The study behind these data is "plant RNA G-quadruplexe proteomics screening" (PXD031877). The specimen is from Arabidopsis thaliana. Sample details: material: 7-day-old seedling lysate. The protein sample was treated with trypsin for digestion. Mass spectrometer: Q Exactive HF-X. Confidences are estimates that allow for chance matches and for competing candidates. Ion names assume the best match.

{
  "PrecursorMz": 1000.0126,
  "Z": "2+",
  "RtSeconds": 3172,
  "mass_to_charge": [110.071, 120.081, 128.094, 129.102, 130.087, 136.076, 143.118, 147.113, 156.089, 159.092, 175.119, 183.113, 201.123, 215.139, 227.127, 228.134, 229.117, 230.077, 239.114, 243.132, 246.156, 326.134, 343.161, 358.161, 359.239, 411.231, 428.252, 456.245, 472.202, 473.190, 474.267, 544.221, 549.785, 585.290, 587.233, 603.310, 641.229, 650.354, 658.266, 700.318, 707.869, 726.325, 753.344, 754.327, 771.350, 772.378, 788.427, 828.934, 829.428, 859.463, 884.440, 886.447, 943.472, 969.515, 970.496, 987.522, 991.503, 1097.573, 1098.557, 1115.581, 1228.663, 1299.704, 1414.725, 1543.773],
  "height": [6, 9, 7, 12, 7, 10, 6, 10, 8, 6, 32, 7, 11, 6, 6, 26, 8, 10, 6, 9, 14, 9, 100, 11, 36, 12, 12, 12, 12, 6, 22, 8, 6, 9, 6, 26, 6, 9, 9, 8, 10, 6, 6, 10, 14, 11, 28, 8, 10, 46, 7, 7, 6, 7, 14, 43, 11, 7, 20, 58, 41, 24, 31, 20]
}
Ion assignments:
- y1, 175.119
- internal DL-CO, 201.123
- internal LE-CO, 215.139
- b2, 228.134
- internal DL, 229.117
- internal ND, 230.077
- internal LE, 243.132
- y2, 246.156
- b3-NH3, 326.134
- b3, 343.161
- internal DLE, 358.161
- y3, 359.239
- a4, 428.252
- b4, 456.245
- internal NDLE, 472.202
- internal DLED, 473.190
- y4, 474.267
- y9-NH3 2+, 549.785
- b5, 585.290
- y5, 603.310
- y11 2+, 650.354
- b6, 700.318
- y12 2+, 707.869
- b7-H2O, 753.344
- b7-NH3, 754.327
- b7, 771.350
- y6, 788.427
- y14 2+, 828.934
- y7, 859.463
- b8, 884.440
- y15 2+, 886.447
- y16 2+, 943.472
- y8-H2O, 969.515
- y8-NH3, 970.496
- y8, 987.522
- precursor-NH3 2+, 991.503
- y9-H2O, 1097.573
- y9-NH3, 1098.557
- y9, 1115.581
- y10, 1228.663
- y11, 1299.704
- y12, 1414.725
- y13, 1543.773
Proposed peptide: LNDLEDALQQAK(cam)EDLAR (confidence 85%)
Error: +4.4 ppm; Explained intensity: 83%; Bonds covered: 16 of 16; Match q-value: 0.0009; Source protein: Keratin, type II cytoskeletal 1 (KRT1, P04264); Protein positions: 444-460; Precursor neutral mass: 1998.011 Da; Residues whose order the peaks leave open: none